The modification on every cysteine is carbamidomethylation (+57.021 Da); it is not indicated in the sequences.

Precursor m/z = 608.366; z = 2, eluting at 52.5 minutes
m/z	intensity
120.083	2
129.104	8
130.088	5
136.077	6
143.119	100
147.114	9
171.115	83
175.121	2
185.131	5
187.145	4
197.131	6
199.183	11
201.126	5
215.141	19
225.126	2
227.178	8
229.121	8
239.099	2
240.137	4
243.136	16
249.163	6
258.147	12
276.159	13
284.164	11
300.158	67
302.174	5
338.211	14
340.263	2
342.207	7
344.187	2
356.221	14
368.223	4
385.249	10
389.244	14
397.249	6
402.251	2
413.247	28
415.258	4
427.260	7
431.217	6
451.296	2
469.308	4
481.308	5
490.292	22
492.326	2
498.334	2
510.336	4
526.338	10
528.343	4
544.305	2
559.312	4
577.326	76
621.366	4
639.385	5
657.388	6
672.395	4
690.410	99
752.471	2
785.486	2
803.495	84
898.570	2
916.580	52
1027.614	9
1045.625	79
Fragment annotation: y1 147.114, y2 276.159, y3 389.244, y4 490.292, y5 577.326, y6 690.410, y7 803.495, y7²⁺ 402.251, y8 916.580, y9 1045.625, b2 171.115, b3 300.158, b4 413.247, y1-H2O 129.104, y1-NH3 130.088, y2-H2O 258.147, y5-H2O 559.312, y6-H2O 672.395, y7-H2O 785.486, y8-H2O 898.570, y9-H2O 1027.614, a2 143.119, a4 385.249, TL-CO internal 187.145, TL-H2O internal 197.131, LL-CO internal 199.183, LS internal 201.126, TL internal 215.141, EL-H2O internal 225.126, LL internal 227.178, VE internal 229.121, EL internal 243.136, LST-H2O internal 284.164, LST internal 302.174, ELL-H2O internal 338.211, LLL internal 340.263, VEL internal 342.207, TLE internal 344.187, ELL internal 356.221, LLST internal 415.258, STLE internal 431.217, ELLL internal 469.308
Best hit: AVELLLSTLEK
Confidence in the match: secure
Matched intensity: 91%; Protein: Interferon-induced helicase C domain-containing protein 1 (IFIH1, Q9BYX4); Measured neutral mass: 1214.717 Da; Order not fixed by the main ion series: A1-V2

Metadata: Biological source: Homo sapiens. The fragmentation method was HCD.